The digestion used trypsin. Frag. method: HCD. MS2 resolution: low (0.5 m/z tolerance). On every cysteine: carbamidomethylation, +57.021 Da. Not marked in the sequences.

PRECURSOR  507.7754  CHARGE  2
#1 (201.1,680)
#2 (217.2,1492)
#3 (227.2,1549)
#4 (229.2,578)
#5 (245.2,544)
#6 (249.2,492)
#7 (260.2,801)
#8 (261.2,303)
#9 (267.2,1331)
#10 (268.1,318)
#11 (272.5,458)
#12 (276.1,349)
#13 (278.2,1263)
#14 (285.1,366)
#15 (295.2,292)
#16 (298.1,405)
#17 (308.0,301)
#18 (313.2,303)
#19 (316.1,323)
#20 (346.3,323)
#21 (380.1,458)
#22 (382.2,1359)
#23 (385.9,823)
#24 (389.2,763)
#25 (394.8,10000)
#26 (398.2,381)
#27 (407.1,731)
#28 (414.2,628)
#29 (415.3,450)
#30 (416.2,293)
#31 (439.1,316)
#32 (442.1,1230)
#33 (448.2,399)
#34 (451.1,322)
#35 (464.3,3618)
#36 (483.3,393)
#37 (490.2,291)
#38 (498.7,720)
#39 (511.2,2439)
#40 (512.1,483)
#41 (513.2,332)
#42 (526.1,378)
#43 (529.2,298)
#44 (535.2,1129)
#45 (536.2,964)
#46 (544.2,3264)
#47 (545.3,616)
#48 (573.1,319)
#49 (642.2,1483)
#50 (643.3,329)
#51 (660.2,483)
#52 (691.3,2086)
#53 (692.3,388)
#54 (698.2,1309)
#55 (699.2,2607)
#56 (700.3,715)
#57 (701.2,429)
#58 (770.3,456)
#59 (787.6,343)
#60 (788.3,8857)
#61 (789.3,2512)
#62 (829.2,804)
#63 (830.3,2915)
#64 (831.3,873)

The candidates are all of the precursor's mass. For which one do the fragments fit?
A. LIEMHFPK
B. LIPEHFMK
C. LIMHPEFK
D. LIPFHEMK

The answer is D, LIPFHEMK.

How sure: 0.99
Labelled peaks:
- 278.2: y2
- 407.1: y3
- 544.2: y4
- 691.3: y5
- 788.3: y6
- 394.8: y6²⁺
- 227.2: b2
- 389.2: y3-H2O
- 526.1: y4-H2O
- 770.3: y6-H2O
- 442.1: y7-H2O²⁺
- 545.3: y4+i
- 692.3: y5+i
- 789.3: y6+i